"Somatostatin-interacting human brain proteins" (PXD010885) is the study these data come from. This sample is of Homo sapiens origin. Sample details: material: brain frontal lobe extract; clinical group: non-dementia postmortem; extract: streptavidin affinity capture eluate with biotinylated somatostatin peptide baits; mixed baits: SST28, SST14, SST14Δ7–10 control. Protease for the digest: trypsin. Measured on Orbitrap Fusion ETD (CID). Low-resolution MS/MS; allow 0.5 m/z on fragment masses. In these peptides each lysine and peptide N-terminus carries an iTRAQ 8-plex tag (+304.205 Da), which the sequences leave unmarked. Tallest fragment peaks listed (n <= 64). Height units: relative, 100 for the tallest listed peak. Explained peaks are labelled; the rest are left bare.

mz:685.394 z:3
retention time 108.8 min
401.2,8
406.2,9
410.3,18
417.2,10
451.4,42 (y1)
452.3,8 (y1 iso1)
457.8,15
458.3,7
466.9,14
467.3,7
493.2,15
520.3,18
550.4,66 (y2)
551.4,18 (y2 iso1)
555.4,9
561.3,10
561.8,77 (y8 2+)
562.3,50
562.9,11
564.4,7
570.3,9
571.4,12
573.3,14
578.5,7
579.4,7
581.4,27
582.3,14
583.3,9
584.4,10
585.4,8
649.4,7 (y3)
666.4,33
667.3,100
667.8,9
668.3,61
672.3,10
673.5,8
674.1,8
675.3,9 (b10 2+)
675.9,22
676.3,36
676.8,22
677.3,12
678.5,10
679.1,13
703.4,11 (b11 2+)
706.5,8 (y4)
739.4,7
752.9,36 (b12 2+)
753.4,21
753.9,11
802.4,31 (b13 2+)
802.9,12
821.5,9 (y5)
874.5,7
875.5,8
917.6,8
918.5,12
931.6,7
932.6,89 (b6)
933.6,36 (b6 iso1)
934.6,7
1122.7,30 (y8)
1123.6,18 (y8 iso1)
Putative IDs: {"AEVNTIPGFDGVVK": 0.90}
Modifications: only the fixed ones; Elemental formula: C79[13C]14H152N22[15N]2O27; Cleavages seen: 6 of 13; Source protein: Propionyl-CoA carboxylase alpha chain, mitochondrial (PCCA, P05165); Taxon: Homo sapiens; Measured neutral mass: 2053.160 Da